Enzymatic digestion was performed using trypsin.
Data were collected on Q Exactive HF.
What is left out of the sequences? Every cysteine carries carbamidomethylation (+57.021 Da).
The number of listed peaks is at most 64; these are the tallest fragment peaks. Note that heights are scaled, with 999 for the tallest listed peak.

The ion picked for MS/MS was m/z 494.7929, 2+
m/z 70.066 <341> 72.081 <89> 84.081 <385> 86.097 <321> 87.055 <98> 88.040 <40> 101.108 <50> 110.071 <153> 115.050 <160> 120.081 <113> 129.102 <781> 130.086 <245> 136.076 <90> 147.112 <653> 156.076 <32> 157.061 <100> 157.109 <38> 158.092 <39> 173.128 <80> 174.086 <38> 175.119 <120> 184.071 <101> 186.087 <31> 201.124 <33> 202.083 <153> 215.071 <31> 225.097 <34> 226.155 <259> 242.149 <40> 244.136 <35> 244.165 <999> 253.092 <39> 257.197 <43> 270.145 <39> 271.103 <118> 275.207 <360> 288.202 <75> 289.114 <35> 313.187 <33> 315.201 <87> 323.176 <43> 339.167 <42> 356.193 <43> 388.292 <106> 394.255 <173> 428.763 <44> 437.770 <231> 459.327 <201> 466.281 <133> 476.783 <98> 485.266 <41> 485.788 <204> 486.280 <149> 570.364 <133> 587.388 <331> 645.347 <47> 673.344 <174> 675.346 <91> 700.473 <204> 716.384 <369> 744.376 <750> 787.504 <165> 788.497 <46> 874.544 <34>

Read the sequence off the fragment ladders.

Precursor m/z 494.7929, charge 2+, neutral mass 987.571 Da.

The y ions, taken from the C-terminus, build up from water plus a proton (19.018):
y1 147.112: +128.094 = K
y2 275.207: +128.095 = K
y3 388.292: +113.085 = L/I
y4 459.327: +71.035 = A
y5 587.388: +128.061 = Q
y6 700.473: +113.085 = L/I
y7 787.504: +87.031 = S
y8 874.544: +87.040 = S
The gap from the last y ion to the whole peptide (MH+) is 114.03, which corresponds to possibly N, or G + G

b fragments, read from the N-terminus, starting with one proton (1.007):
b? 115.050: +114.043 = possibly N, or G + G
b? 202.083: +87.033 = S
b? 289.114: +87.031 = S

That gives <114.043>SSLQALKK; these steps do not settle the rest. Mass does not tell L from I, so L stands for either.

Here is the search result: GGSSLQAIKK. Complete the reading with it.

114.043 Da is GG, whose residues add up to 114.043.
Whole peptide: calculated 987.571 Da, measured 987.571.

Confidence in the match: high, 99%
Assignments: y1-H2O 129.102, y1 147.112, imm(K-NH3) 84.081, y2 275.207, y5 587.388, imm(L/I) 86.097, y1-NH3 130.086, y8++ 437.770, y6 700.473, p-H2O++ 485.788, y4 459.327, y7++ 394.255, y7 787.504, b2 115.050, b3 202.083, p-NH3++ 486.280, y9++ 466.281, y5-NH3 570.364, b4-H2O 271.103, y3 388.292, b3-H2O 184.071, a2 87.055, SL-CO internal 173.128, imm(K) 101.108, y8-H2O++ 428.763, y2-H2O 257.197, LQ internal 242.149, a3 174.086, b4 289.114, y8 874.544, SL internal 201.124, LQA internal 313.187